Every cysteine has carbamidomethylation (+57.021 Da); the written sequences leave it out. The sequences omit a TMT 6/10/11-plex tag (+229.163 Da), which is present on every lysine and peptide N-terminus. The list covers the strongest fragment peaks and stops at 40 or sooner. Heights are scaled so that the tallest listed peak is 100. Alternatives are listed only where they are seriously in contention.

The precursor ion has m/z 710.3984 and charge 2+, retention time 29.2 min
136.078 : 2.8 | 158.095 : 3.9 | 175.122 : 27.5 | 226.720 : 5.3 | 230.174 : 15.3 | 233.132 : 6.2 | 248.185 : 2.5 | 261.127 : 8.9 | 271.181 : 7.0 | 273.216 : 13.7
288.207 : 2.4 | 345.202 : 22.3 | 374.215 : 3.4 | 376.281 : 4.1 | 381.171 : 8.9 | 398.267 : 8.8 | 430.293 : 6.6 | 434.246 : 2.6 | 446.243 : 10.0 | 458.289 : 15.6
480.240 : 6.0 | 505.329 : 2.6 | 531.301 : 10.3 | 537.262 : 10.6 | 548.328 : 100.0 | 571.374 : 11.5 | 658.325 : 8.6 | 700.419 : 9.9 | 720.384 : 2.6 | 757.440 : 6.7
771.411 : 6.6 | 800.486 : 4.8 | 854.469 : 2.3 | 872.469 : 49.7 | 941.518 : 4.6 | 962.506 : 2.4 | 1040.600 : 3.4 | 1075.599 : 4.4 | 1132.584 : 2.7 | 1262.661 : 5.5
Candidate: DILEGDPYLR
Posterior probability: 0.99
Lower-ranked matches: n/a
Modifications: only the fixed ones
Theoretical neutral mass: 1418.7608 Da
Precursor mass error: +15.1 ppm
Bonds covered: 8 of 9
Order not fixed by the main ion series: P7-Y8
Assigned peaks:
136.078 : 2.8 = Y immonium | 158.095 : 3.9 = y1-NH3 | 175.122 : 27.5 = y1 | 226.720 : 5.3 = ? | 230.174 : 15.3 = intact tag | 233.132 : 6.2 = int. PY-CO | 248.185 : 2.5 = ? | 261.127 : 8.9 = int. PY | 271.181 : 7.0 = y2-NH3 | 273.216 : 13.7 = ?
288.207 : 2.4 = y2 | 345.202 : 22.3 = b1 | 374.215 : 3.4 = int. PYL | 376.281 : 4.1 = ? | 381.171 : 8.9 = ? | 398.267 : 8.8 = ? | 430.293 : 6.6 = a2 | 434.246 : 2.6 = y3-NH3 | 446.243 : 10.0 = ? | 458.289 : 15.6 = b2
480.240 : 6.0 = ? | 505.329 : 2.6 = ? | 531.301 : 10.3 = y4-NH3 | 537.262 : 10.6 = ? | 548.328 : 100.0 = y4 | 571.374 : 11.5 = b3 | 658.325 : 8.6 = ? | 700.419 : 9.9 = b4 | 720.384 : 2.6 = y6 | 757.440 : 6.7 = b5
771.411 : 6.6 = ? | 800.486 : 4.8 = ? | 854.469 : 2.3 = ? | 872.469 : 49.7 = b6 | 941.518 : 4.6 = ? | 962.506 : 2.4 = y8 | 1040.600 : 3.4 = ? | 1075.599 : 4.4 = y9 | 1132.584 : 2.7 = b8 | 1262.661 : 5.5 = ?

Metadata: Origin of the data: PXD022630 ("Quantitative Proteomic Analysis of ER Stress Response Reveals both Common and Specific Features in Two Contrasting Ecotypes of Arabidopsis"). Sample source (organism): Arabidopsis thaliana. Conditions of this sample: material: whole seedlings. Protease for the digest: trypsin. The fragmentation method was HCD, and the measurements were made on Q Exactive.